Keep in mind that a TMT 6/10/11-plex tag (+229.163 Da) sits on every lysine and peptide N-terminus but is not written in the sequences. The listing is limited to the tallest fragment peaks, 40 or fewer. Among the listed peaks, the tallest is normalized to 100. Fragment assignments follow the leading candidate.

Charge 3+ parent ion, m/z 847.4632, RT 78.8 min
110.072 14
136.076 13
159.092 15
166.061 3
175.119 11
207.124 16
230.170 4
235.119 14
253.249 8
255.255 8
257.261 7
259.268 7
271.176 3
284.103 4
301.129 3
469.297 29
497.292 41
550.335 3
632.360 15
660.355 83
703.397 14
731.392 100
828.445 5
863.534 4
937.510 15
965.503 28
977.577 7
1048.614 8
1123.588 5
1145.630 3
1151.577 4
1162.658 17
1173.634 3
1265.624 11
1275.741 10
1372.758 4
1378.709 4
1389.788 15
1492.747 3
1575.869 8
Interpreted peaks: 110.072 imm H | 136.076 imm Y | 159.092 imm W | 175.119 y1 | 207.124 PH-28 internal | 230.170 intact tag | 235.119 PH internal | 271.176 y2-17 | 301.129 WN internal | 469.297 a3 | 497.292 b3 | 550.335 y4 | 632.360 a4 | 660.355 b4 | 703.397 a5 | 731.392 b5 | 828.445 b6 | 863.534 y7 | 937.510 a7 | 965.503 b7 | 977.577 y8 | 1048.614 y9 | 1123.588 a8 | 1145.630 y10-17 | 1151.577 b8 | 1162.658 y10 | 1265.624 b9 | 1275.741 y11 | 1372.758 y12-17 | 1378.709 b10 | 1389.788 y12 | 1492.747 b11 | 1575.869 y13
Assignment: N(-nh3)GIYAPHWNINANSLLYVIR (moderate, 70%); something unlisted (very weak, 30%)
Neutral mass: 2539.368 Da

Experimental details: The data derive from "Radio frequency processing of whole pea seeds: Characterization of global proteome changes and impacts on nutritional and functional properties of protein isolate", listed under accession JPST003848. The sample material stems from Lathyrus oleraceus subsp. oleraceus. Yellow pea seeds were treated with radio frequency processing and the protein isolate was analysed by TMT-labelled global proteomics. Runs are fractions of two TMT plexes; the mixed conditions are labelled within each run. Sample details: material: seed protein isolate. The enzyme used for digestion was trypsin. The instrument in this experiment was Q Exactive.